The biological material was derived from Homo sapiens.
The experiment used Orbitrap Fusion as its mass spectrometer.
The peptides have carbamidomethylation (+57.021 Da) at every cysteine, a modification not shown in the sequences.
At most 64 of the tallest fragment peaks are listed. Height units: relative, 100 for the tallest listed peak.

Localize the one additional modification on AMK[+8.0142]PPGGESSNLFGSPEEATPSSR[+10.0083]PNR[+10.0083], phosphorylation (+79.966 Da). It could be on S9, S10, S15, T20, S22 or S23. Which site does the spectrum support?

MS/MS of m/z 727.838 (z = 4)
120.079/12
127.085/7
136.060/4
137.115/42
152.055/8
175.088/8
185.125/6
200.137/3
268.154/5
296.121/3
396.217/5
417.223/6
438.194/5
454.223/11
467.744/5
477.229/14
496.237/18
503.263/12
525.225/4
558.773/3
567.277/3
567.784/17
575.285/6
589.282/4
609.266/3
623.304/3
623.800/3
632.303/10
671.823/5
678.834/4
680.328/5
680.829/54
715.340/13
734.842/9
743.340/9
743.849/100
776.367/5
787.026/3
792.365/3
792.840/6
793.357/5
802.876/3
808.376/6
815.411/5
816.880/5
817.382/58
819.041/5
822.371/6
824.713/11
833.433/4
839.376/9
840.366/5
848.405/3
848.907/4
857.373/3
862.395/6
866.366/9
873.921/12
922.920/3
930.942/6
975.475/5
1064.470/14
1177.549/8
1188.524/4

Placement on S15 fits y15++ at 866.366, b11 at 1064.470 and b12 at 1177.549; placement on S10 does not. Fits S15, not T20: y9++ at 503.263, y10++ at 567.784 and y12++ at 680.829. Compatible with y15++ at 866.366, b11 at 1064.470 and b12 at 1177.549: S15. Not compatible: S9. The modification sits at S15, so the peptide is AMK[+8.0142]PPGGESSNLFGS[+79.9663]PEEATPSSR[+10.0083]PNR[+10.0083].

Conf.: 0.99
Peak annotations: 120.079: immonium F; 175.088: a2; 185.125: y1; 268.154: internal MK[+8.0142]; 396.217: y3; 417.223: y7++; 438.194: internal PPGGE; 454.223: y12+++; 467.744: y8++; 503.263: y9++; 525.225: internal PPGGES; 558.773: y10-H2O++; 567.784: y10++; 589.282: b12++; 623.304: y11-H2O++; 623.800: y11-H2O++ isotope; 632.303: y11++; 671.823: y12-H2O++; 680.829: y12++; 715.340: y13-H3PO4++; 743.849: y14-H3PO4++; 776.367: b8; 792.840: y14++; 817.382: y15-H3PO4++; 833.433: y7; 857.373: y24+++; 866.366: y15++; 873.921: y16-H3PO4++; 922.920: y16++; 930.942: y17-H3PO4++; 1064.470: b11; 1177.549: b12